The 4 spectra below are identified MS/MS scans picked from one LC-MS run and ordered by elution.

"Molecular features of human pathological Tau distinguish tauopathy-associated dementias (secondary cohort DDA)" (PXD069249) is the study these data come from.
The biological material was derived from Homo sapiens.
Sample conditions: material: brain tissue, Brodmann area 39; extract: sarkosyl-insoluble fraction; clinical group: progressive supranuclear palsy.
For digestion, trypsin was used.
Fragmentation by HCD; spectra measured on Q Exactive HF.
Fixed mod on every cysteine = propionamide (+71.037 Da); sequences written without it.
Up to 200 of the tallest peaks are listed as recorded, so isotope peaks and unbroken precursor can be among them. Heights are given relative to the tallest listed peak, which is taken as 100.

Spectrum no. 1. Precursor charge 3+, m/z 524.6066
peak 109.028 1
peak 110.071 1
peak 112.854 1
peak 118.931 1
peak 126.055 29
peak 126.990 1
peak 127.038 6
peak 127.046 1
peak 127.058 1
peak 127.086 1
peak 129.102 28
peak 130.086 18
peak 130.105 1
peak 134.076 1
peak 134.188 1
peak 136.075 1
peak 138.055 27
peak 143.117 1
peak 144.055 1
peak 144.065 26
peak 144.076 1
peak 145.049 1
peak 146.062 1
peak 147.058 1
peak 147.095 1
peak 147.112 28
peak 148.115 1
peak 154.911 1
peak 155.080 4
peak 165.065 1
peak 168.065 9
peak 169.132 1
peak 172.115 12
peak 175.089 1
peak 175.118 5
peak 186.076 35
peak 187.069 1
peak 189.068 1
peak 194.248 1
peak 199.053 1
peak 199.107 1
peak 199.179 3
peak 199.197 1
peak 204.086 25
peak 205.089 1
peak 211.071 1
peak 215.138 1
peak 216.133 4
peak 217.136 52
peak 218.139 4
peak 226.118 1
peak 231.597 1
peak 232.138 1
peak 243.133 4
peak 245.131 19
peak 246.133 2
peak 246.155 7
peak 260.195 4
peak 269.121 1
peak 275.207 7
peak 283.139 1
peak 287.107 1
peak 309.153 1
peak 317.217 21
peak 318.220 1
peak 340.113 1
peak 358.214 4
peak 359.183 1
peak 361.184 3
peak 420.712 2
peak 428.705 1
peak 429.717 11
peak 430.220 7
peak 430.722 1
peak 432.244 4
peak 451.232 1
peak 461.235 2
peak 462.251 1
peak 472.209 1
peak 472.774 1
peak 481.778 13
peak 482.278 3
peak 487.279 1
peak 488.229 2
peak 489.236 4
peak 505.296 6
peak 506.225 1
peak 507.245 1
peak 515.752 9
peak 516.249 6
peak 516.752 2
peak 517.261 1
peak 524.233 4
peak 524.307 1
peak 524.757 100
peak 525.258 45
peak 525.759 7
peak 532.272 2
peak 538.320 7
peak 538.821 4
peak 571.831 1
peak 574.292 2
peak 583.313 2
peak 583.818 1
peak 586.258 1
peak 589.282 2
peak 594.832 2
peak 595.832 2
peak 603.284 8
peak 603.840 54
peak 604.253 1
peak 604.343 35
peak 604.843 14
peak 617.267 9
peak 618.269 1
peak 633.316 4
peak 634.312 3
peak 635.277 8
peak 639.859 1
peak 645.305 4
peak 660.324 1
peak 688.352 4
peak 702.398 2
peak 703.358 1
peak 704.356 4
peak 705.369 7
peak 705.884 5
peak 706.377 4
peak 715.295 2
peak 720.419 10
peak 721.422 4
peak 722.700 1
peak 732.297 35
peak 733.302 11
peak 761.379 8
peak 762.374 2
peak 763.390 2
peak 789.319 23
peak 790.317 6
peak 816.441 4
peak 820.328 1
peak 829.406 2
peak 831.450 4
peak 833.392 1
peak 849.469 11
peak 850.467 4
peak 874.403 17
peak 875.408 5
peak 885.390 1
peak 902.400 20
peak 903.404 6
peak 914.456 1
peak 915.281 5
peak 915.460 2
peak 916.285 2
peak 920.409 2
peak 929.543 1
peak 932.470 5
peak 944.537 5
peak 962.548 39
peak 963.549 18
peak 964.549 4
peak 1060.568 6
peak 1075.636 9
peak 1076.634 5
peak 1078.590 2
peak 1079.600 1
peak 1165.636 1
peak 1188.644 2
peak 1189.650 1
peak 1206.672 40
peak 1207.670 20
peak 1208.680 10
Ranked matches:
1. MILESKTEKK plus O-linked sugar of composition HexNAc1Hex1 (+365.132 Da), site not determined [90%]
Peak annotations: 129.102: y1-H2O, 130.086: y1-NH3, 130.105: y1-H2O iso1, 138.055: ox HexNAc fragment, 144.065: ox HexNAc fragment, 147.112: y1, 148.115: y1 iso1, 168.065: ox HexNAc-2H2O, 186.076: ox HexNAc-H2O, 204.086: ox HexNAc, 205.089: ox HexNAc iso1, 215.138: LE-CO internal, 216.133: SK internal, 217.136: a2, 218.139: a2 iso1, 243.133: LE internal, 245.131: b2, 246.133: b2 iso1, 275.207: y2, 358.214: b3, 472.774: y8-H2O 2+, 481.778: y8 2+, 482.278: y8 2+ iso1, 505.296: y4, 538.320: y9 2+, 538.821: y9 2+ iso1, 574.292: b5, 603.840: Y0 2+, 604.343: Y0 2+ iso1, 604.843: Y0 2+ iso2, 720.419: y6, 721.422: y6 iso1, 831.450: y7-H2O, 849.469: y7, 850.467: y7 iso1, 914.456: b8-H2O, 932.470: b8, 944.537: y8-H2O, 962.548: y8, 963.549: y8 iso1, 964.549: y8 iso2, 1060.568: b9, 1075.636: y9, 1076.634: y9 iso1, 1206.672: Y0, 1207.670: Y0 iso1, 1208.680: Y0 iso2

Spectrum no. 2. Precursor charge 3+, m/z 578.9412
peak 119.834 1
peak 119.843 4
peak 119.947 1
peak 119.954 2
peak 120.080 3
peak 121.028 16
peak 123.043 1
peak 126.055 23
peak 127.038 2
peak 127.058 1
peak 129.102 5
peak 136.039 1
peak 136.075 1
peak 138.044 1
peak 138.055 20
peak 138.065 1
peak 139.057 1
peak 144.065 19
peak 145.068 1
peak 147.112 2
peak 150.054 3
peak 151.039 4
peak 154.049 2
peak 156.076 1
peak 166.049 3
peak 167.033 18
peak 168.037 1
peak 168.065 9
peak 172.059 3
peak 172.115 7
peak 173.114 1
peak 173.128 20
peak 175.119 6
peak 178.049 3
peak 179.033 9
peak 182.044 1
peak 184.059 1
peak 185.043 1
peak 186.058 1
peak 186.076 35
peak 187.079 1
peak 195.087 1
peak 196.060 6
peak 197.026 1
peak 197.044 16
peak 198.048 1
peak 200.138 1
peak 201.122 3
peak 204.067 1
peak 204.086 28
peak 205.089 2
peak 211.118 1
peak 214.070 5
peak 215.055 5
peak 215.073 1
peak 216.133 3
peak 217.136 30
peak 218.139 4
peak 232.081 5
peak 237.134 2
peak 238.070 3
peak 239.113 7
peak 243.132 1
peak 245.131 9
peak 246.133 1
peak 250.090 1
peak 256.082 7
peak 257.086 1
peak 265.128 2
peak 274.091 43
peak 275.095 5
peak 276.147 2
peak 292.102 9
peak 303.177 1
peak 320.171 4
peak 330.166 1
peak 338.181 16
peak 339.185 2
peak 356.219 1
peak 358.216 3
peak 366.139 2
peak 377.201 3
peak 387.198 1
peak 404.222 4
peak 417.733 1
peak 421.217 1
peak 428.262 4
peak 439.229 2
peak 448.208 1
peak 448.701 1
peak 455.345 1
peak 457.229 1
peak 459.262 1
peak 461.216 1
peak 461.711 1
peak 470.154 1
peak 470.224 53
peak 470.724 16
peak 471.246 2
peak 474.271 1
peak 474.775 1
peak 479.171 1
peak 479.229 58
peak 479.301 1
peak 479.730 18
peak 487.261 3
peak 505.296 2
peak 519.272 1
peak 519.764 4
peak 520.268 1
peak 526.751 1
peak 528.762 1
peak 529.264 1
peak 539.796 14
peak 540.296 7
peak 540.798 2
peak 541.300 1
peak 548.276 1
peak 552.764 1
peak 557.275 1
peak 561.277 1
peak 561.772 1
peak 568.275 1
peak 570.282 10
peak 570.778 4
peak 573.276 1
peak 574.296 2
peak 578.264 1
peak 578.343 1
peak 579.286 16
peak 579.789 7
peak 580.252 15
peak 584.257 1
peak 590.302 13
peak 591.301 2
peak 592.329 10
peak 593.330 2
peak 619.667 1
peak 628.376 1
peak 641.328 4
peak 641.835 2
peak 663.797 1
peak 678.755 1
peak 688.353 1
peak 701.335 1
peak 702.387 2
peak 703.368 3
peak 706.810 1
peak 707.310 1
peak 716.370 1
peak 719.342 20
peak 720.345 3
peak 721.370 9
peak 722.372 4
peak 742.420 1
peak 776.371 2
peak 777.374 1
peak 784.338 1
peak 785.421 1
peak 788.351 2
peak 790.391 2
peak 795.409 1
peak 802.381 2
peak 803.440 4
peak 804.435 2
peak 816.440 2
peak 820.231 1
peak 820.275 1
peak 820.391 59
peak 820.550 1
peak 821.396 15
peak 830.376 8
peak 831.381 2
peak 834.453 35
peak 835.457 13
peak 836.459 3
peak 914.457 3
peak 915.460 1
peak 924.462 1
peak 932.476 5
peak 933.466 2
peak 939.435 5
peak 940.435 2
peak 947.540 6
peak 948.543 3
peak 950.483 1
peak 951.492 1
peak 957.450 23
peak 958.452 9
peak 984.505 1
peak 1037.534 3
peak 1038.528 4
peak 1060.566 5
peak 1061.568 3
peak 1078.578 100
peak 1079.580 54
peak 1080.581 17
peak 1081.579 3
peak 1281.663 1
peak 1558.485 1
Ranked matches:
1. MILESKTEK with O-linked sugar of composition HexNAc1Hex1NeuAc1 (+656.228 Da) (unlocalised) [90%]
Peak annotations: 129.102: y1-H2O, 138.055: ox HexNAc fragment, 139.057: ox HexNAc fragment iso1, 144.065: ox HexNAc fragment, 145.068: ox HexNAc fragment iso1, 147.112: y1, 168.065: ox HexNAc-2H2O, 186.076: ox HexNAc-H2O, 187.079: ox HexNAc-H2O iso1, 204.086: ox HexNAc, 205.089: ox HexNAc iso1, 216.133: SK internal, 217.136: a2, 218.139: a2 iso1, 243.132: LE internal, 245.131: b2, 246.133: b2 iso1, 274.091: ox NeuAc-H2O, 275.095: ox NeuAc-H2O iso1, 292.102: ox NeuAc, 330.166: LES internal, 356.219: ILE internal, 358.216: b3, 366.139: ox HexHexNAc, 377.201: y3, 459.262: a4, 487.261: b4, 505.296: y4, 539.796: Y0 2+, 540.296: Y0 2+ iso1, 540.798: Y0 2+ iso2, 541.300: Y0 2+ iso3, 574.296: b5, 592.329: y5, 593.330: y5 iso1, 641.328: Y1 2+, 641.835: Y1 2+ iso1, 702.387: b6, 703.368: y6-H2O, 721.370: y6, 722.372: y6 iso1, 803.440: b7, 816.440: y7-H2O, 834.453: y7, 835.457: y7 iso1, 836.459: y7 iso2, 914.457: b8-H2O, 915.460: b8-H2O iso1, 932.476: b8, 947.540: y8, 948.543: y8 iso1, 1078.578: Y0, 1079.580: Y0 iso1, 1080.581: Y0 iso2, 1081.579: Y0 iso3

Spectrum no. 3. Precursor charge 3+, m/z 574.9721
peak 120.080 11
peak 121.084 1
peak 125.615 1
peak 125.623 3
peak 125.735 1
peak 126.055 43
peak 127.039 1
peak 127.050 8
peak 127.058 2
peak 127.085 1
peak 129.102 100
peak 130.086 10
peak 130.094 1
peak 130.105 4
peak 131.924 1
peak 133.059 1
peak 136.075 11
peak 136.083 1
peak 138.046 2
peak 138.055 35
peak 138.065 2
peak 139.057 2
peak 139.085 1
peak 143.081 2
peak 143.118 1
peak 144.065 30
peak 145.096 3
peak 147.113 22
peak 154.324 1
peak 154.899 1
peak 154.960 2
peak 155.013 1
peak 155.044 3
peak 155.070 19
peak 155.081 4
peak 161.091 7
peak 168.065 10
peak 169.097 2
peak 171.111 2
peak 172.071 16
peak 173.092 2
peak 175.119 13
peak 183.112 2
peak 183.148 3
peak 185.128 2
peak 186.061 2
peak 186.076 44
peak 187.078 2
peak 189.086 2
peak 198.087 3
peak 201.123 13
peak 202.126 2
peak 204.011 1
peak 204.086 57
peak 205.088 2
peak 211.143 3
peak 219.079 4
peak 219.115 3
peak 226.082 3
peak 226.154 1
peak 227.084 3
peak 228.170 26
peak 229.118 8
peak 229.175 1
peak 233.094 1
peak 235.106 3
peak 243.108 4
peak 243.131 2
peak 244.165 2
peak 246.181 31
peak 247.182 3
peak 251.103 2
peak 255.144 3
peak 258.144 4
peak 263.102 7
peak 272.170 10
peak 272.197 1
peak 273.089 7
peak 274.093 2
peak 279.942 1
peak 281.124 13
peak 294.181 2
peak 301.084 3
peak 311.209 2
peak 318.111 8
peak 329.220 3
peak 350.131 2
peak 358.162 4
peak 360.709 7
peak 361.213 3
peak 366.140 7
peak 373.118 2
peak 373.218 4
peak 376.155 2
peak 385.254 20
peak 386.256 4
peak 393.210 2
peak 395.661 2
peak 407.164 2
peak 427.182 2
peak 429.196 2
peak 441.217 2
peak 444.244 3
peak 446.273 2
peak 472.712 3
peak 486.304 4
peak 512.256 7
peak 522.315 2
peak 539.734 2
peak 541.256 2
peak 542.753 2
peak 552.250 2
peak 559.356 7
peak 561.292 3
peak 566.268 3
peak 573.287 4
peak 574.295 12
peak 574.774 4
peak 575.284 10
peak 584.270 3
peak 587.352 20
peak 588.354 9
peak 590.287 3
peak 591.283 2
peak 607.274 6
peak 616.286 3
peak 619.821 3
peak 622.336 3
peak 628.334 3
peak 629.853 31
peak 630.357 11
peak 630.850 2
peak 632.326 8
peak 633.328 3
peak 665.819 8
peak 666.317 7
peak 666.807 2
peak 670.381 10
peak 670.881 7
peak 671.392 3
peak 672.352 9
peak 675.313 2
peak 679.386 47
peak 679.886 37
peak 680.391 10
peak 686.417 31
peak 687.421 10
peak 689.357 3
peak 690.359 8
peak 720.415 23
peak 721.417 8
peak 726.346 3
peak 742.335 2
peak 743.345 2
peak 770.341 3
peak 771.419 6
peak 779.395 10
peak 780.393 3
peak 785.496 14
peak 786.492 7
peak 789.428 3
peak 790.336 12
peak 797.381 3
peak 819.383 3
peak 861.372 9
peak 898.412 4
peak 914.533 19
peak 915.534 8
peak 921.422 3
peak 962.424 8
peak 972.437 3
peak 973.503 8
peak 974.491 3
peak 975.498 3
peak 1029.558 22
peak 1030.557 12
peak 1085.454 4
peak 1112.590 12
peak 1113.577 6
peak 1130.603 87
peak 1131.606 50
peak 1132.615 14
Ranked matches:
1. VKTDEVVTLTPR plus O-linked sugar of composition HexNAc1Hex1 (+365.132 Da), site not determined [90%]
Peak annotations: 138.055: ox HexNAc fragment, 139.057: ox HexNAc fragment iso1, 144.065: ox HexNAc fragment, 168.065: ox HexNAc-2H2O, 175.119: y1, 183.112: VT-H2O internal, 186.076: ox HexNAc-H2O, 187.078: ox HexNAc-H2O iso1, 201.123: VT internal, 202.126: VT internal iso1, 204.086: ox HexNAc, 205.088: ox HexNAc iso1, 211.143: b2-NH3, 228.170: b2, 229.118: EV internal, 229.175: b2 iso1, 255.144: y2-NH3, 272.170: y2, 329.220: b3, 366.140: ox HexHexNAc, 373.218: y3, 444.244: b4, 486.304: y4, 573.287: b5, 587.352: y5, 588.354: y5 iso1, 629.853: y11 2+, 630.357: y11 2+ iso1, 672.352: b6, 679.386: Y0 2+, 679.886: Y0 2+ iso1, 680.391: Y0 2+ iso2, 686.417: y6, 687.421: y6 iso1, 771.419: b7, 785.496: y7, 914.533: y8, 915.534: y8 iso1, 1029.558: y9, 1030.557: y9 iso1, 1112.590: y10-H2O, 1113.577: y10-NH3, 1130.603: y10, 1131.606: y10 iso1, 1132.615: y10 iso2

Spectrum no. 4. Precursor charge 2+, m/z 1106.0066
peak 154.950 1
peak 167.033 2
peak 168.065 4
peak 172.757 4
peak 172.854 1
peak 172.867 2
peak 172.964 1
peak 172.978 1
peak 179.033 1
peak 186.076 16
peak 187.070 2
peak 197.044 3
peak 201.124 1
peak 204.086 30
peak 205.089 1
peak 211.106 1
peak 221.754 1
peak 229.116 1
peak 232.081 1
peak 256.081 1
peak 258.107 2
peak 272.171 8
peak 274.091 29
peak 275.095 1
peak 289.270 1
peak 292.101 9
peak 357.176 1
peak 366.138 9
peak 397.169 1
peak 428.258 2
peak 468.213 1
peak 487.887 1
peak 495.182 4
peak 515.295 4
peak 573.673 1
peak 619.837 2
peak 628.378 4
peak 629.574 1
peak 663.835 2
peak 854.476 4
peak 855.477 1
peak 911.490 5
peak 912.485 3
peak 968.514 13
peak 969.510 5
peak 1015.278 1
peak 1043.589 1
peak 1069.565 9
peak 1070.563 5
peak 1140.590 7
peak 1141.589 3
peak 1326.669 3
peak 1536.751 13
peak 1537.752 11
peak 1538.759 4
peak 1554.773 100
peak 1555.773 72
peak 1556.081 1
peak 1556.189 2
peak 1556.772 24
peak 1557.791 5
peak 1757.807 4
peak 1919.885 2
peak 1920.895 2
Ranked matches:
1. EVGEATGGPELSGVPR with O-linked sugar of composition HexNAc1Hex1NeuAc1 (+656.228 Da) (unlocalised) [90%]
Peak annotations: 168.065: ox HexNAc-2H2O, 186.076: ox HexNAc-H2O, 187.070: GE internal, 201.124: a2, 204.086: ox HexNAc, 205.089: ox HexNAc iso1, 211.106: b2-H2O, 258.107: GEA internal, 272.171: y2, 274.091: ox NeuAc-H2O, 275.095: ox NeuAc-H2O iso1, 292.101: ox NeuAc, 357.176: VGEA internal, 366.138: ox HexHexNAc, 397.169: b4-H2O, 428.258: y4, 468.213: b5-H2O, 515.295: y5, 628.378: y6, 663.835: y14 2+, 854.476: y8, 855.477: y8 iso1, 911.490: y9, 912.485: y9 iso1, 968.514: y10, 969.510: y10 iso1, 1069.565: y11, 1070.563: y11 iso1, 1140.590: y12, 1141.589: y12 iso1, 1326.669: y14, 1554.773: Y0, 1555.773: Y0 iso1, 1556.772: Y0 iso2